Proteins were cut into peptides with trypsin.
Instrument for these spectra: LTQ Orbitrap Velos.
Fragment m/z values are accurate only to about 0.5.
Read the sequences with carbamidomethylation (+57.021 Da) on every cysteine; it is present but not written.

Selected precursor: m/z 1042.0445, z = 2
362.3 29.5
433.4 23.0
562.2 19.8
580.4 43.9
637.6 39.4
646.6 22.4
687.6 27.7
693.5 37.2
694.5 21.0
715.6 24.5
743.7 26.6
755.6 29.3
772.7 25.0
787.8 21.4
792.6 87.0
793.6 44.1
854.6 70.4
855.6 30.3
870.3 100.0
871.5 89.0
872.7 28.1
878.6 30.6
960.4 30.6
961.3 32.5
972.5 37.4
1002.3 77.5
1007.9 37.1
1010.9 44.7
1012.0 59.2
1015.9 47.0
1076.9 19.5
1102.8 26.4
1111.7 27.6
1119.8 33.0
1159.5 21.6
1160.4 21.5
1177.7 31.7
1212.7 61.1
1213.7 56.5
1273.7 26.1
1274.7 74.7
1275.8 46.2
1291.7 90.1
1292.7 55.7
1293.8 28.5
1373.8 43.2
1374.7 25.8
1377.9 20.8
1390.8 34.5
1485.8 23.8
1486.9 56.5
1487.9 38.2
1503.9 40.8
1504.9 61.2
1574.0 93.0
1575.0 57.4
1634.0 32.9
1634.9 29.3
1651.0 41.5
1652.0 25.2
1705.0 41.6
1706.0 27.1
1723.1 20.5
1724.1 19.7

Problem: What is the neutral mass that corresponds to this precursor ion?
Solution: First m/z − 1.00728, then × 2: 2082.074 Da.

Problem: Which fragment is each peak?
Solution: 362.3 is y3+, 433.4 is y4+, 580.4 is y5+, 693.5 is y6+, 792.6 is y7+, 1111.7 is y10+, 1212.7 is y11+, 870.3 is y16++, 772.7 is b7+, 972.5 is b9+, 1119.8 is b10+, 1291.7 is b12+, 646.6 is b12++, 1390.8 is b13+, 1503.9 is b14+, 1651.0 is b15+, 755.6 is b7-NH3+, 1273.7 is b12-H2O+, 1274.7 is b12-NH3+, 1485.8 is b14-H2O+, 1486.9 is b14-NH3+, 1705.0 is b16-NH3+, 694.5 is y6+ isotope, 793.6 is y7+ isotope, 1213.7 is y11+ isotope, 1275.8 is b12-NH3+ isotope, 1292.7 is b12+ isotope, 1487.9 is b14-NH3+ isotope, 1652.0 is b15+ isotope, 1706.0 is b16-NH3+ isotope

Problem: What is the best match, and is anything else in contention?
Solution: QTDRGTLVTFGDVLFATNK [0.99]

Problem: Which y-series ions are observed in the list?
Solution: y3, y4, y5, y6, y7, y10, y11 and y16.

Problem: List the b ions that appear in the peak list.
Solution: b7, b9, b10, b12, b13, b14 and b15.

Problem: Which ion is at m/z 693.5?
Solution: That peak, m/z 693.5, is y6+: the last 6 residues (LFATNK), charge 1+.